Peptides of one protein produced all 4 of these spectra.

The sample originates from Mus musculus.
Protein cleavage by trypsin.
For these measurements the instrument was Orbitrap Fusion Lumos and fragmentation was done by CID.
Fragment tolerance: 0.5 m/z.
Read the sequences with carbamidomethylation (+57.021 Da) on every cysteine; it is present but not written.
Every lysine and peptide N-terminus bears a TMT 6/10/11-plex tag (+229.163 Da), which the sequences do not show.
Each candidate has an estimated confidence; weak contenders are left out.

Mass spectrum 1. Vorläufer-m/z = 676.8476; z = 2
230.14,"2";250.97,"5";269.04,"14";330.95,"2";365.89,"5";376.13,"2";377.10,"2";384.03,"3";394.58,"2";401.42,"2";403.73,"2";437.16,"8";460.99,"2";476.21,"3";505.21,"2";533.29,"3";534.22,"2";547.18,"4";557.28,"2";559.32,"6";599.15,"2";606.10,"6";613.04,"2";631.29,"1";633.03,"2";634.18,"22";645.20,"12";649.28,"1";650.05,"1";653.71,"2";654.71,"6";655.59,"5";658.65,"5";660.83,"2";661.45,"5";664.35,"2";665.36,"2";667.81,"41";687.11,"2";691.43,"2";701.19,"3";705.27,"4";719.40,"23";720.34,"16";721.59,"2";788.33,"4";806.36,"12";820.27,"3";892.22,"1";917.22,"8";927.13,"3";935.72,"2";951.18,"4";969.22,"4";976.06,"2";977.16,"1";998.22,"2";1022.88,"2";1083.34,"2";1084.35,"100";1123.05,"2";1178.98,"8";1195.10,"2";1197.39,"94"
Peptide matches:
1. TSSTLSYDIH 0.99
Ion assignments: 269.04: y2; 384.03: y3; 547.18: y4; 634.18: y5; 505.21: b3; 606.10: b4; 719.40: b5; 806.36: b6; 969.22: b7; 1084.35: b8; 1197.39: b9; 250.97: y2-H2O; 917.22: y8-H2O; 701.19: b5-H2O; 788.33: b6-H2O; 667.81: p-H2O++

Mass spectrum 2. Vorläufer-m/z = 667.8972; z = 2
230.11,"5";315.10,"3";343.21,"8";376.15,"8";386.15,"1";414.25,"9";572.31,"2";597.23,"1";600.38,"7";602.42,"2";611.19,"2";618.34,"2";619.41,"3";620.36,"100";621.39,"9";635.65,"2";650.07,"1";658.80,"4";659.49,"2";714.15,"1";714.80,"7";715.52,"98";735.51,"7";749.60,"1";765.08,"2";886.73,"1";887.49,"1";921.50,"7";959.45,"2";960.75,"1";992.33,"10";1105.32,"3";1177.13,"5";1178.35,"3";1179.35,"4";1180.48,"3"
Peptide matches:
1. LAWDPFK 0.99
Ion assignments: 376.15: y1; 620.36: y3; 735.51: y4; 921.50: y5; 992.33: y6; 343.21: b1; 414.25: b2; 600.38: b3; 715.52: b4; 959.45: b6; 602.42: y3-H2O; 315.10: a1; 572.31: a3; 658.80: p-H2O++; 621.39: y3 M+1

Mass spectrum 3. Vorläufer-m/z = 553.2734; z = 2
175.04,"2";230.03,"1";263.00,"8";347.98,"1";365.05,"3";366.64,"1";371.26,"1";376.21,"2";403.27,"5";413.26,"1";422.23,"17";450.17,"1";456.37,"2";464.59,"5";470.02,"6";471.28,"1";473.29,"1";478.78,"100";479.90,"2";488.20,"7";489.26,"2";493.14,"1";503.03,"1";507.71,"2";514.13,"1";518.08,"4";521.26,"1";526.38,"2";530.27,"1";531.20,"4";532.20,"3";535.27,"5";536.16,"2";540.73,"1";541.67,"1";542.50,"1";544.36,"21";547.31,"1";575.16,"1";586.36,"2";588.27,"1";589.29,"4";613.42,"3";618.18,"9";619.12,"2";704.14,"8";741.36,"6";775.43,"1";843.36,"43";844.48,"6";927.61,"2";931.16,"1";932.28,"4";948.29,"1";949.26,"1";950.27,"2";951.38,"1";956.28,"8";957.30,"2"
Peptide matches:
1. EGDSPQLM 0.95
Ion assignments: 263.00: y2; 488.20: y4; 531.20: b3; 618.18: b4; 843.36: b6; 956.28: b7; 544.36: p-H2O++; 489.26: y4 M+1; 619.12: b4 M+1; 844.48: b6 M+1; 957.30: b7 M+1

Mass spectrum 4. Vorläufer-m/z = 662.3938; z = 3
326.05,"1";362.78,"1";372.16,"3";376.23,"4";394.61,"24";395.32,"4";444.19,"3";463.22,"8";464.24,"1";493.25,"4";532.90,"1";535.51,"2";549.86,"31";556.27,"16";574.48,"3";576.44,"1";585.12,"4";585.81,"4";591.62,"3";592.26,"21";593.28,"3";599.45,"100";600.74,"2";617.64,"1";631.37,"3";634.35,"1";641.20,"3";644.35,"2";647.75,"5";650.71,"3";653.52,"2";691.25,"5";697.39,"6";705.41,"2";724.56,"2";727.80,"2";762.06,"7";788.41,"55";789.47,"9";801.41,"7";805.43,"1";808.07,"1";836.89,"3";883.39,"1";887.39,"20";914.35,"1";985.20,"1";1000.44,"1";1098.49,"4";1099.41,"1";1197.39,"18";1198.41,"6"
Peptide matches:
1. RIEDLELVPVESK 0.99
Ion assignments: 376.23: y1; 463.22: y2; 592.26: y3; 691.25: y4; 788.41: y5; 394.61: y5++; 887.39: y6; 444.19: y6++; 372.16: b4++; 493.25: b6++; 1098.49: b7; 549.86: b7++; 599.45: b8++; 647.75: b9++; 697.39: b10++; 762.06: b11++; 556.27: y8-H2O++; 464.24: y2 M+1; 593.28: y3 M+1; 789.47: y5 M+1; 1099.41: b7 M+1

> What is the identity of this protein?
Villin-1 (Vil1, Q62468).

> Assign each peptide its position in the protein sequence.
TSSTLSYDIH (54-63), EGDSPQLM (216-223), RIEDLELVPVESK (404-416), LAWDPFK (712-718).

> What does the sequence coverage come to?
In residues: 38 of 827, or 5%.